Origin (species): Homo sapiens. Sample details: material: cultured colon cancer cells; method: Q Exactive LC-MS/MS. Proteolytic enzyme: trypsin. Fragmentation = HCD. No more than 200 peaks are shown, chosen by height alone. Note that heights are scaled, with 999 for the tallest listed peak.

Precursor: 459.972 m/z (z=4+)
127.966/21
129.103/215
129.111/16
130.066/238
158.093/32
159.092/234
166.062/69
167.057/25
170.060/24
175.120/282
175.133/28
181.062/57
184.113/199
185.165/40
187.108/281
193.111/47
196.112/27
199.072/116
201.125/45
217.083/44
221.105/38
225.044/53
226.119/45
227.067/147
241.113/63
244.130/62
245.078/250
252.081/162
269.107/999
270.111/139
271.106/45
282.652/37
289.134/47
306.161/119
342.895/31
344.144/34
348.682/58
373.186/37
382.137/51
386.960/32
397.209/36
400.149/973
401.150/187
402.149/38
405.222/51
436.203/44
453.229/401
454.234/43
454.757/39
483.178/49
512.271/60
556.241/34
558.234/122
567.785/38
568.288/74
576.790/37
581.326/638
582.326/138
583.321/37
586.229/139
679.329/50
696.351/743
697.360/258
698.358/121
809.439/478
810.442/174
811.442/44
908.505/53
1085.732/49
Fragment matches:
175.120  y1
306.161  y2
453.229  y3
581.326  y4
696.351  y5
348.682  y5^2
809.439  y6
405.222  y6^2
908.505  y7
454.757  y7^2
512.271  y8^2
576.790  y9^2
269.107  b2
400.149  b3
586.229  b4
158.093  y1-17
289.134  y2-17
436.203  y3-17
282.652  y4-17^2
679.329  y5-17
567.785  y9-18^2
382.137  b3-18
241.113  a2
558.234  a4
217.083  internal ED-28
227.067  internal ED-18
244.130  internal DK
245.078  internal ED
344.144  internal VED
159.092  W immonium
270.111  b2 M+1
401.150  b3 M+1
454.234  y3 M+1
582.326  y4 M+1
697.360  y5 M+1
698.358  y5 M+2
810.442  y6 M+1
811.442  y6 M+2
First choice: MHMWVEDVLDKFMR, 0.99
Formula: C82H125N21O21S3
Theoretical neutral mass: 1835.8521 Da
Explained intensity: 77%
Backbone bonds with an ion: 12 of 13
From protein: Prenylcysteine oxidase 1 (PCYOX1, Q9UHG3)
Position in protein: 152-165
Protein's organism: Homo sapiens
Measured neutral mass: 1835.859 Da